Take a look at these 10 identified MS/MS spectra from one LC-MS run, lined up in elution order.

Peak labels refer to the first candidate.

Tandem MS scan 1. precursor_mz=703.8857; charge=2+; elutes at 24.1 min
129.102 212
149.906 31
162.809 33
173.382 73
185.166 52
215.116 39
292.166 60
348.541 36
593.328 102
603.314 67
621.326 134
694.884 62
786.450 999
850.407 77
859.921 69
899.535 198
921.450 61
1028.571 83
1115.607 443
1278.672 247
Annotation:
* 786.450 = y7
* 899.535 = y8 +I
* 1028.571 = y9 +E
* 1115.607 = y10 +S
* 1278.672 = y11 +Y
* 292.166 = b2 +KY
* 621.326 = b5 +SEI
* 603.314 = b5-H2O
* 593.328 = a5
* 694.884 = prec-H2O++
Interpretation: KYSEIPTVQSVR (0.90)
Mods: none
Molecular formula: C62H103N17O20
Theoretical neutral mass: 1405.7565 Da
Protein match: Putative ABC transporter-binding protein (FEAC_27220, A0A0D8FQH5)
Neutral mass: 1405.757 Da

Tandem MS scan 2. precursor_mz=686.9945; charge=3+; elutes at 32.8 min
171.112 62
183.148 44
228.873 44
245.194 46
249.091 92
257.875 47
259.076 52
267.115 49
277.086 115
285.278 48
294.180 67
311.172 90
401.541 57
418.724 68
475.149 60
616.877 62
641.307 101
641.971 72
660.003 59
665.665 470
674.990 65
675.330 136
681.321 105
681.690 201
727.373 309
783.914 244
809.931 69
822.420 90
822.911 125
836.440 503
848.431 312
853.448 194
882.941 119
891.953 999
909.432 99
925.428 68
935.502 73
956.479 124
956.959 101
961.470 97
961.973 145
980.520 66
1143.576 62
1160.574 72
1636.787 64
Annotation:
* 294.180 = y2 +FK
* 727.373 = y12++
* 783.914 = y13++ +I
* 848.431 = y14++ +E
* 891.953 = y15++ +S
* 956.479 = y16++ +E
* 277.086 = b2 +M(+15.99)E
* 882.941 = y15-H2O++
* 259.076 = b2-H2O
* 475.149 = b4-H2O
* 249.091 = a2
* 665.665 = prec-CH4SO+++
* 681.321 = prec-NH3+++
* 171.112 = LG internal
Interpretation: M(+15.99)ESEIYRPLGLTDDEFK (0.90)
Mods: oxidation on M1
Molecular formula: C90H139N21O32S
Theoretical neutral mass: 2057.9616 Da
Protein match: Phosphoribosylformylglycinamidine synthase subunit PurL (purL, A0A0D8FVE9)
Neutral mass: 2057.962 Da

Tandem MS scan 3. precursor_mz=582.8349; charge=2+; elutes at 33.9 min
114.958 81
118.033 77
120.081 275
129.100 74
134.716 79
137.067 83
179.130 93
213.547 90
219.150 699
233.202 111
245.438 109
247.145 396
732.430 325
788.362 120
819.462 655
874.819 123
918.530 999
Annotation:
* 732.430 = y8
* 819.462 = y9 +S
* 918.530 = y10 +V
* 247.145 = b2 +FV
* 219.150 = a2
* 120.081 = imm. F
Interpretation: FVVSGLTSGAVK (0.90)
Mods: none
Molecular formula: C53H89N13O16
Theoretical neutral mass: 1163.6550 Da
Protein match: Trehalose transport system permease protein SugB (sugB, A0A0D8FQW1)
Neutral mass: 1163.655 Da

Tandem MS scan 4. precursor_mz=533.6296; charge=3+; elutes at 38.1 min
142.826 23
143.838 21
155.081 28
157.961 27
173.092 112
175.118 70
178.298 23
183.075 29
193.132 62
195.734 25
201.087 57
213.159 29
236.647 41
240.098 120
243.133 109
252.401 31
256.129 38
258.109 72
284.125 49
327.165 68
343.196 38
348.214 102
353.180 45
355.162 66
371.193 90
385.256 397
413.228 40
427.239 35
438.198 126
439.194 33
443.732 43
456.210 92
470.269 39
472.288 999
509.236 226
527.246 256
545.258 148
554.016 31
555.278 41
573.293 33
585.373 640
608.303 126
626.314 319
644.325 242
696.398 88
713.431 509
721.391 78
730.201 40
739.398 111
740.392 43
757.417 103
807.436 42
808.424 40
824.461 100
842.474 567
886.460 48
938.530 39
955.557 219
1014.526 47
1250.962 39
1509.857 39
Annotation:
* 175.118 = y1 +R
* 385.256 = y3 +PI
* 193.132 = y3++
* 472.288 = y4 +S
* 236.647 = y4++
* 585.373 = y5 +L
* 713.431 = y6 +Q
* 842.474 = y7 +E
* 955.557 = y8 +I
* 201.087 = b2 +EA
* 545.258 = b6
* 644.325 = b7 +V
* 886.460 = b9 +IE
* 696.398 = y6-NH3
* 348.214 = y6-H2O++
* 824.461 = y7-H2O
* 413.228 = y7-NH3++
* 938.530 = y8-NH3
* 183.075 = b2-H2O
* 284.125 = b3-H2O
* 355.162 = b4-H2O
* 456.210 = b5-H2O
* 527.246 = b6-H2O
* 626.314 = b7-H2O
* 739.398 = b8-H2O
* 173.092 = a2
* 213.159 = VI internal
* 240.098 = EQ-H2O internal
* 243.133 = IE internal
* 258.109 = EQ internal
* 343.196 = ATAV internal
* 353.180 = IEQ-H2O internal
* 371.193 = IEQ internal
Interpretation: EATATAVIEQLSPIR (0.99)
Mods: none
Molecular formula: C69H119N19O24
Theoretical neutral mass: 1597.8675 Da
Protein match: Tryptophan--tRNA ligase (trpS, A0A0D8FX80)
Neutral mass: 1597.867 Da

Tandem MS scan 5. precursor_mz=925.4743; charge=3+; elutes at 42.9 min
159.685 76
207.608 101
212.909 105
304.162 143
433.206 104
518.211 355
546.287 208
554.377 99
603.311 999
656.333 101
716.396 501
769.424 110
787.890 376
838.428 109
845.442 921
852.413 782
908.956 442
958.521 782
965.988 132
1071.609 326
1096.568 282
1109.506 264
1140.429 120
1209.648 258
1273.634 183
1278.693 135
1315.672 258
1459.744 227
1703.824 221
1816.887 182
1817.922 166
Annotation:
* 304.162 = y2 +ER
* 433.206 = y3 +E
* 546.287 = y4 +L
* 603.311 = y5 +G
* 716.396 = y6 +L
* 845.442 = y7 +E
* 958.521 = y8 +I
* 1071.609 = y9 +L
* 1315.672 = y11 +DE
* 769.424 = b7
* 1096.568 = b10 +PTE
* 1209.648 = b11 +L
* 1459.744 = b13 +SY
* 787.890 = b14++ +D
* 1703.824 = b15 +E
* 852.413 = b15++
* 1816.887 = b16 +L
* 908.956 = b16++
Interpretation: IDGLVDRPTELSYDELIELGLEER (0.99)
Mods: none
Molecular formula: C121H196N30O44
Theoretical neutral mass: 2773.4022 Da
Protein match: Sulfoxide reductase catalytic subunit YedY (yedY2, A0A0D8FVU4)
Neutral mass: 2773.401 Da

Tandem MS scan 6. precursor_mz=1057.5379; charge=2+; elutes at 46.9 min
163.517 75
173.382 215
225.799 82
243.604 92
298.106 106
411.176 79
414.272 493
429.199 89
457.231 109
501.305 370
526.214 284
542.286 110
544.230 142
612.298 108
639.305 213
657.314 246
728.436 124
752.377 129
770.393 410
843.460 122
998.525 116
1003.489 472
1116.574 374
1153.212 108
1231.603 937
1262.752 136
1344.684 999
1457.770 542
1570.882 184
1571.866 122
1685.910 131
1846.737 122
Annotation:
* 414.272 = y4
* 501.305 = y5 +S
* 728.436 = y7 +NI
* 843.460 = y8 +D
* 1003.489 = y9 +C(+57.02)
* 1116.574 = y10 +L
* 1231.603 = y11 +D
* 1344.684 = y12 +L
* 1457.770 = y13 +L
* 429.199 = b4
* 544.230 = b5 +D
* 657.314 = b6 +L
* 770.393 = b7 +L
* 298.106 = b3-H2O
* 526.214 = b5-H2O
* 639.305 = b6-H2O
* 752.377 = b7-H2O
* 457.231 = DLDL internal
Interpretation: EADLDLLLDLC(+57.02)DNISPGIK (0.99)
Mods: carbamidomethylation on C11
Molecular formula: C91H152N22O33S
Theoretical neutral mass: 2113.0613 Da
Protein match: NADH-quinone oxidoreductase subunit 1 (nqo1, A0A0D8FWY3)
Neutral mass: 2113.061 Da

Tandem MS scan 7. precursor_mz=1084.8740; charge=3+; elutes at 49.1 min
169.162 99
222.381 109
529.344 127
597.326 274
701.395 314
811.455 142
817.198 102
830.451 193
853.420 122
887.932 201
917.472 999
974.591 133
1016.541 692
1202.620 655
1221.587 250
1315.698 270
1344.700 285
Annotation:
* 529.344 = y4
* 701.395 = y6 +GD
* 917.472 = y8 +SE
* 1016.541 = y9 +V
* 1202.620 = y10 +W
* 1315.698 = y11 +L
* 1221.587 = y22++
* 811.455 = b8
* 597.326 = PLIGTD internal
Interpretation: TIPLIGTDPGTSM(+15.99)ATTNSYLWVSEGDQLLR (0.90)
Mods: oxidation on M13
Molecular formula: C142H226N36O49S
Theoretical neutral mass: 3251.6020 Da
Protein match: Uncharacterized protein (FEAC_22360, A0A0D8FUV7)
Neutral mass: 3251.600 Da

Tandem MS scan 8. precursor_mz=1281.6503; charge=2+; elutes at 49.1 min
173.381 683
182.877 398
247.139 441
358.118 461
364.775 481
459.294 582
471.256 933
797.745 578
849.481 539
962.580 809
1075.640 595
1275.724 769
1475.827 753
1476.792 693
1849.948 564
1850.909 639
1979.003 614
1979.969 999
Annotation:
* 459.294 = y4
* 849.481 = y7 +NYL
* 962.580 = y8 +I
* 1075.640 = y9 +I
* 1275.724 = y11 +AE
* 1475.827 = y13 +AE
* 1849.948 = y17
* 471.256 = b5
Interpretation: TAGQIIEDDGSAEAEIINYLAQIK (0.90)
Mods: none
Molecular formula: C111H180N28O41
Theoretical neutral mass: 2561.2861 Da
Protein match: Electron transfer flavoprotein subunit beta (etfB2, A0A0D8FTU7)
Neutral mass: 2561.286 Da

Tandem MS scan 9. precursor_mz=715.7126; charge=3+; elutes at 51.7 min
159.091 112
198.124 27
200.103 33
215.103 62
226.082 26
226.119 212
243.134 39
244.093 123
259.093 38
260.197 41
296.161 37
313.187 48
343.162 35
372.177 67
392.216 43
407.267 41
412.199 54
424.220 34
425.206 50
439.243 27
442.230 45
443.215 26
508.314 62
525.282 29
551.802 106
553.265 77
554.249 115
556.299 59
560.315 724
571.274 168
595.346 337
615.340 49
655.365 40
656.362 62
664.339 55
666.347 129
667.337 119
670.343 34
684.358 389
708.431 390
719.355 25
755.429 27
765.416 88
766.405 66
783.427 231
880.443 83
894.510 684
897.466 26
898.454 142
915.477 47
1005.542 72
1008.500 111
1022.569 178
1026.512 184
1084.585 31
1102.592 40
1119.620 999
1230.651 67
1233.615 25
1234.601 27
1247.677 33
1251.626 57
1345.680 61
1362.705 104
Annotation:
* 260.197 = y2 +LK
* 407.267 = y3 +F
* 508.314 = y4 +T
* 595.346 = y5 +S
* 708.431 = y6 +I
* 894.510 = y7 +W
* 1022.569 = y8 +Q
* 1119.620 = y9 +P
* 560.315 = y9++
* 1247.677 = y10 +Q
* 1362.705 = y11 +D
* 200.103 = b2 +QA
* 313.187 = b3 +L
* 442.230 = b4 +E
* 571.274 = b5 +E
* 684.358 = b6 +L
* 783.427 = b7 +V
* 898.454 = b8 +D
* 1026.512 = b9 +Q
* 1251.626 = b11 +PQ
* 439.243 = y7-NH3++
* 1005.542 = y8-NH3
* 1102.592 = y9-NH3
* 551.802 = y9-NH3++
* 1230.651 = y10-NH3
* 615.340 = y10-H2O++
* 1345.680 = y11-NH3
* 296.161 = b3-NH3
* 424.220 = b4-H2O
* 425.206 = b4-NH3
* 553.265 = b5-H2O
* 554.249 = b5-NH3
* 666.347 = b6-H2O
* 667.337 = b6-NH3
* 765.416 = b7-H2O
* 766.405 = b7-NH3
* 880.443 = b8-H2O
* 1008.500 = b9-H2O
* 1233.615 = b11-H2O
* 1234.601 = b11-NH3
* 656.362 = a6
* 755.429 = a7
* 198.124 = QP-CO internal
* 215.103 = VD internal
* 226.119 = QP internal
* 243.134 = LE internal
* 244.093 = DQ internal
* 259.093 = EE internal
* 343.162 = VDQ internal
* 372.177 = LEE internal
* 412.199 = PQW internal
* 443.215 = ALEE internal
* 525.282 = PQWI internal
* 159.091 = imm. W
Interpretation: QALEELVDQPQWISTFLK (0.99)
Mods: none
Molecular formula: C99H153N23O30
Theoretical neutral mass: 2144.1154 Da
Protein match: Oligopeptide-binding protein AppA (appA1, A0A0D8FR19)
Neutral mass: 2144.116 Da

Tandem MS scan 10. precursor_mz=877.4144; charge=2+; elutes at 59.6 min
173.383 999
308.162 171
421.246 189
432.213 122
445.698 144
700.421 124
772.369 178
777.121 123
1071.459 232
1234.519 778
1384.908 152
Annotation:
* 1071.459 = y8
* 1234.519 = y9 +Y
* 772.369 = y12++ +PLV
* 308.162 = b3 +(-17.03)-QVP
* 421.246 = b4 +L
Interpretation: (-17.03)-QVPLVYDFWGFEDR (0.90)
Mods: cyclisation to pyroglutamate on the N-terminus
Molecular formula: C85H112N18O23
Theoretical neutral mass: 1752.8148 Da
Protein match: LigB family dioxygenase (FEAC_29460, A0A0D8FPW6)
Neutral mass: 1752.814 Da

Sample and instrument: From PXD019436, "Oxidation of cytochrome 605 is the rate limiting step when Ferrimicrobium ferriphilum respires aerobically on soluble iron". The sample under study is from Ferrimicrobium acidiphilum DSM 19497. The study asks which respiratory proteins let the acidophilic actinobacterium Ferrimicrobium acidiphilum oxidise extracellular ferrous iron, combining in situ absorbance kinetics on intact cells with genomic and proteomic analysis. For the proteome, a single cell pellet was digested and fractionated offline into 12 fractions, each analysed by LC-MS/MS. Experimental condition: strain: DSM 19497; material: cells. Proteolysis: trypsin. Instrument: Orbitrap Fusion (fragmentation by HCD).